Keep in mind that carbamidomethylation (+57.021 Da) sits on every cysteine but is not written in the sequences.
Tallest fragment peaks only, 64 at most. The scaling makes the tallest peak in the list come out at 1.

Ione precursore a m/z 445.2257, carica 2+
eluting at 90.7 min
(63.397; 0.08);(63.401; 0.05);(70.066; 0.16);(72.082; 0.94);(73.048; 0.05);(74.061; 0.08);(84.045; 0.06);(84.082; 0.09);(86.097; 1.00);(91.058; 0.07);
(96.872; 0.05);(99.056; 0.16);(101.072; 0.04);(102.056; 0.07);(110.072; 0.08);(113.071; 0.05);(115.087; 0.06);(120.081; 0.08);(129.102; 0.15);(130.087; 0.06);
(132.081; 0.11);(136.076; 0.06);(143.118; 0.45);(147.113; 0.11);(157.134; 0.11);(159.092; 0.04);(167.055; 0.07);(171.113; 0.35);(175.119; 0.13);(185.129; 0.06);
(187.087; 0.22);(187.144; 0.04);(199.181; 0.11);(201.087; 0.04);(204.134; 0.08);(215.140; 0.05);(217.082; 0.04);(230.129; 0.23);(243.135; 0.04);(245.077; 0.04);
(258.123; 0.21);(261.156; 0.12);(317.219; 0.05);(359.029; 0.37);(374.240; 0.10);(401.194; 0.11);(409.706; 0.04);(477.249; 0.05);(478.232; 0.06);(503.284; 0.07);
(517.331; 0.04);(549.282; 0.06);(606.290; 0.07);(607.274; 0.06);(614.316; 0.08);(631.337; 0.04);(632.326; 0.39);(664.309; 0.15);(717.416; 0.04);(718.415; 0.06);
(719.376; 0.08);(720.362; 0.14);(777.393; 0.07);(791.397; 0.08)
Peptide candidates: {"AWEEIGGK": "high"}
Elemental formula: C40H60N10O13
Calculated monoisotopic mass: 888.4341 Da
Mass error: +3.0 ppm
Bonds covered: 7 of 7
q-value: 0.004
Stretches of unproven order: none
Marked peaks:
(63.397; 0.08) <unknown>;(63.401; 0.05) <unknown>;(70.066; 0.16) <unknown>;(72.082; 0.94) <unknown>;(73.048; 0.05) <unknown>;(74.061; 0.08) <unknown>;(84.045; 0.06) <Imm-E-H2O>;(84.082; 0.09) <Imm-K-NH3>;(86.097; 1.00) <Imm-L/I>;(91.058; 0.07) <unknown>;
(96.872; 0.05) <unknown>;(99.056; 0.16) <unknown>;(101.072; 0.04) <unknown>;(102.056; 0.07) <Imm-E>;(110.072; 0.08) <unknown>;(113.071; 0.05) <unknown>;(115.087; 0.06) <unknown>;(120.081; 0.08) <unknown>;(129.102; 0.15) <y1-H2O>;(130.087; 0.06) <y1-NH3>;
(132.081; 0.11) <unknown>;(136.076; 0.06) <unknown>;(143.118; 0.45) <unknown>;(147.113; 0.11) <y1>;(157.134; 0.11) <unknown>;(159.092; 0.04) <Imm-W>;(167.055; 0.07) <unknown>;(171.113; 0.35) <unknown>;(175.119; 0.13) <unknown>;(185.129; 0.06) <unknown>;
(187.087; 0.22) <unknown>;(187.144; 0.04) <unknown>;(199.181; 0.11) <unknown>;(201.087; 0.04) <unknown>;(204.134; 0.08) <y2>;(215.140; 0.05) <unknown>;(217.082; 0.04) <unknown>;(230.129; 0.23) <a2>;(243.135; 0.04) <unknown>;(245.077; 0.04) <unknown>;
(258.123; 0.21) <b2>;(261.156; 0.12) <y3>;(317.219; 0.05) <unknown>;(359.029; 0.37) <unknown>;(374.240; 0.10) <y4>;(401.194; 0.11) <y7-NH3²⁺>;(409.706; 0.04) <y7²⁺>;(477.249; 0.05) <unknown>;(478.232; 0.06) <unknown>;(503.284; 0.07) <y5>;
(517.331; 0.04) <unknown>;(549.282; 0.06) <unknown>;(606.290; 0.07) <unknown>;(607.274; 0.06) <unknown>;(614.316; 0.08) <y6-H2O>;(631.337; 0.04) <unknown>;(632.326; 0.39) <y6>;(664.309; 0.15) <unknown>;(717.416; 0.04) <unknown>;(718.415; 0.06) <unknown>;
(719.376; 0.08) <unknown>;(720.362; 0.14) <unknown>;(777.393; 0.07) <unknown>;(791.397; 0.08) <unknown>

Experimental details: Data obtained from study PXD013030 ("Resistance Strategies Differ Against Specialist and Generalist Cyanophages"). Sample conditions: organism: Synechococcus; treatment: cyanophage infection. Proteins were proteolysed with trypsin. Fragmentation by HCD; spectra measured on Q Exactive.